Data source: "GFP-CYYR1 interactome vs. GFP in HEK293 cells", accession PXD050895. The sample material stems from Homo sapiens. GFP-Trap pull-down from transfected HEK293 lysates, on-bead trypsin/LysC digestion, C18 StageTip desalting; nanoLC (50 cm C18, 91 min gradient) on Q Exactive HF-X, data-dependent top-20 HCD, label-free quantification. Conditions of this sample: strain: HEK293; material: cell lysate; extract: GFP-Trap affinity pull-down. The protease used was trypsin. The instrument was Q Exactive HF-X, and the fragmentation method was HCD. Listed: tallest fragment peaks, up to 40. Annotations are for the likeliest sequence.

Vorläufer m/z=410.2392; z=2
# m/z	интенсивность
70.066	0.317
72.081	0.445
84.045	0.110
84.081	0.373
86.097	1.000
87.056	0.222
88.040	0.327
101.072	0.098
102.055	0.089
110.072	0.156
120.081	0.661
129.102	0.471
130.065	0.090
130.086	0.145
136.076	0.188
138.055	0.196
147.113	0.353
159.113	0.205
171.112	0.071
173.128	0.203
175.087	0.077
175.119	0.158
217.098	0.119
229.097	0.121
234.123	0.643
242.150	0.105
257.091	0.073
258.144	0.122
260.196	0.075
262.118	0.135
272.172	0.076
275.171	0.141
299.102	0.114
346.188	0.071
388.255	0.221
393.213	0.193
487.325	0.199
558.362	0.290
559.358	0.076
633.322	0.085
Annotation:
| m/z | ion |
|---|---|
| 147.113 | y1 +K |
| 275.171 | y2 +Q |
| 388.255 | y3 +L |
| 487.325 | y4 +V |
| 558.362 | y5 +A |
| 262.118 | b2 +NF |
| 129.102 | y1-H2O |
| 130.086 | y1-NH3 |
| 258.144 | y2-NH3 |
| 87.056 | a1 |
| 234.123 | a2 |
| 171.112 | int AV |
| 242.150 | int LQ |
| 72.081 | V immonium |
| 84.045 | Q-NH3 immonium |
| 84.081 | K-NH3 immonium |
| 86.097 | L/I immonium |
| 101.072 | Q immonium |
| 120.081 | F immonium |
Putative peptide: NFAVLQK - near certain
Calculated mass: 818.4650 Da
Matched intensity: 66%
Cleavages seen: 5 of 6
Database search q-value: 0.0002
Neutral mass: 818.464 Da